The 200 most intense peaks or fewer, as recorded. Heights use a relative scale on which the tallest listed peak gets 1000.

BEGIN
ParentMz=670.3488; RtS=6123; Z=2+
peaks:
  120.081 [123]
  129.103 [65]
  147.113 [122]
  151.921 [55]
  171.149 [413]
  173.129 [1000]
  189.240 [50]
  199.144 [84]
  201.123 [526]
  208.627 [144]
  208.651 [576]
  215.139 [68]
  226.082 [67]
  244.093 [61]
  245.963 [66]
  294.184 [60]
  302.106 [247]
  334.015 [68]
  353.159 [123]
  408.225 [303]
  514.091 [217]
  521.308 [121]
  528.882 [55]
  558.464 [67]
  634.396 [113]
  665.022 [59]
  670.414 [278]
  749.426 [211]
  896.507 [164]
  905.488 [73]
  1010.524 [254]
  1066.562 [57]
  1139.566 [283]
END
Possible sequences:
1) SLENFDLINFK (very high)
Chemical formula: C62H94N14O19; Backbone bonds with an ion: 8 of 10; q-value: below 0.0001; Protein: MucBP domain-containing protein (BSQ49_08770, A0A3Q8CA76); Species: Liquorilactobacillus hordei; Order taken from the database: S1-L2, N4-F5
Assignments: 147.11 -> y1; 294.18 -> y2; 408.23 -> y3; 521.31 -> y4; 634.40 -> y5; 749.43 -> y6; 1010.52 -> y8; 1139.57 -> y9; 201.12 -> b2; 129.10 -> y1-H2O; 173.13 -> a2; 226.08 -> int(EN-H2O); 244.09 -> int(EN); 120.08 -> imm(F)

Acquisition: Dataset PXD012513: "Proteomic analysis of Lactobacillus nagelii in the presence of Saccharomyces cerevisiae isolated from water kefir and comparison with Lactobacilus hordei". Sample details: organism: Liquorilactobacillus hordei; strain: TMW 1.1822; material: whole culture cells; treatment: none (single culture); time: 10 hour; medium: water kefir medium. The peptides result from digestion with trypsin. Instrument: Q Exactive HF; fragmentation: HCD.